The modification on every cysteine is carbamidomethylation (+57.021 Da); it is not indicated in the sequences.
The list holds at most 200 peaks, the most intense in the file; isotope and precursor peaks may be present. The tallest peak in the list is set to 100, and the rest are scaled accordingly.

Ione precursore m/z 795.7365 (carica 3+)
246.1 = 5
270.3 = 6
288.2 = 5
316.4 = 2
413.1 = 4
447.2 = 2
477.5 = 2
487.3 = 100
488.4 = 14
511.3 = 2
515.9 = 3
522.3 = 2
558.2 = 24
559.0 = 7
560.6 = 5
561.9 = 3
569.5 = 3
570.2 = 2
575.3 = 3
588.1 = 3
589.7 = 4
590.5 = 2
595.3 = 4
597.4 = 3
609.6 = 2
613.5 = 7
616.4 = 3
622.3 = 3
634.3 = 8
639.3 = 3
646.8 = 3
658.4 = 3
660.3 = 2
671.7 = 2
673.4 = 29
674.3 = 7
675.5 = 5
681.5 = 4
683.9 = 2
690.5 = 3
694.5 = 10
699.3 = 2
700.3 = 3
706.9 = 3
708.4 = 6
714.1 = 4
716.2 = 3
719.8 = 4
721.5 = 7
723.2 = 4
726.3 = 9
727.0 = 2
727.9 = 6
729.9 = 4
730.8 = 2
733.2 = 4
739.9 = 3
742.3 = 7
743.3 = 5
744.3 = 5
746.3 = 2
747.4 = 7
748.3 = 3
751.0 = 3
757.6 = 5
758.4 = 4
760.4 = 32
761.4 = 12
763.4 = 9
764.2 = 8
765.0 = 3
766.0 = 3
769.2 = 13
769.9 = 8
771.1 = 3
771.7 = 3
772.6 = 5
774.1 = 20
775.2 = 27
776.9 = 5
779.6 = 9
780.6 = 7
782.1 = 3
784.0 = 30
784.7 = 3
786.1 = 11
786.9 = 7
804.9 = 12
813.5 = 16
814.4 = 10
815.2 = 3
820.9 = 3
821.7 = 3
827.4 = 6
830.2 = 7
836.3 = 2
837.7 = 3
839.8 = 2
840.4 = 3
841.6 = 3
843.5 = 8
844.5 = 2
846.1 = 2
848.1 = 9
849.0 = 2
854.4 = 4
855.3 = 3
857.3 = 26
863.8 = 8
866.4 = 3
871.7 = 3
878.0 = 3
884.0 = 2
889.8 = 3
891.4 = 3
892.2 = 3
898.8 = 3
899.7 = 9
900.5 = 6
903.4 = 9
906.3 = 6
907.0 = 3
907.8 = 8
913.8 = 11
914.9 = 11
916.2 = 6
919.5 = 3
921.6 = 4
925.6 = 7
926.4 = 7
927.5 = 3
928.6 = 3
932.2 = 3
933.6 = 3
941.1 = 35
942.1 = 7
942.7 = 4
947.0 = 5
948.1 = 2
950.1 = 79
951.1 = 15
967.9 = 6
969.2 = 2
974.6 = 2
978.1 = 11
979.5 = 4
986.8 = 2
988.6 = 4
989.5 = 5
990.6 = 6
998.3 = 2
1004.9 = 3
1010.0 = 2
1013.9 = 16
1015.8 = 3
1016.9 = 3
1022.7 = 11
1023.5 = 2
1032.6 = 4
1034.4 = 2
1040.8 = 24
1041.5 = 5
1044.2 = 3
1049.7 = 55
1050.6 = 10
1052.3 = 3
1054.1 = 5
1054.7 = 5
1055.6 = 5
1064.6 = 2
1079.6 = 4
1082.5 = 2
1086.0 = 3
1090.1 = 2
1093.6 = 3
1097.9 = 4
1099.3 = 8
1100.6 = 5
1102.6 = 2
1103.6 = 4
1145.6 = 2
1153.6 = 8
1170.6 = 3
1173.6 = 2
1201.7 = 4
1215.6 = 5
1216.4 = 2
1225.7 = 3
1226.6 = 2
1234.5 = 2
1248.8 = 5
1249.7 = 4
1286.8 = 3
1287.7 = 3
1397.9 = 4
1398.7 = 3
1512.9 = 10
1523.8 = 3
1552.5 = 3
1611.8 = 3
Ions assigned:
mz,ion
487.3,y4
558.2,y5
673.4,y6
760.4,y7
1049.7,y20^2+
1099.3,y21^2+
288.2,b3
726.3,b7
925.6,b10
1153.6,b12
1512.9,b15
813.5,b16^2+
857.3,b17^2+
914.9,b18^2+
950.1,b19^2+
786.1,y15-H2O^2+
1040.8,y20-H2O^2+
848.1,b17-H2O^2+
941.1,b19-H2O^2+
488.4,y4 isotope
559.0,y5 isotope
674.3,y6 isotope
761.4,y7 isotope
Best candidate: STVPDLLAGAEVLMDLSDAPNTR
Chance of being right: 0.99
Calculated mass: 2384.1893 Da; Explained intensity: 39%; Bond coverage: 10 of 22; From protein: Peptidase S8/S53 domain-containing protein (B2M23_05000, A0AAC9QSJ7); Protein's organism: Eubacterium limosum; Neutral mass: 2384.188 Da; Stretches of unproven order: S1-T2, P4-L7, A8-A10, E11-V12, L13-D15, P20-R23

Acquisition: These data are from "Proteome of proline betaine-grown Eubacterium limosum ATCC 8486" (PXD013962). The sample under study is from Eubacterium limosum. Protease for the digest: trypsin. Data acquired on Orbitrap Fusion. The fragment scans are low resolution (about ±0.5 m/z).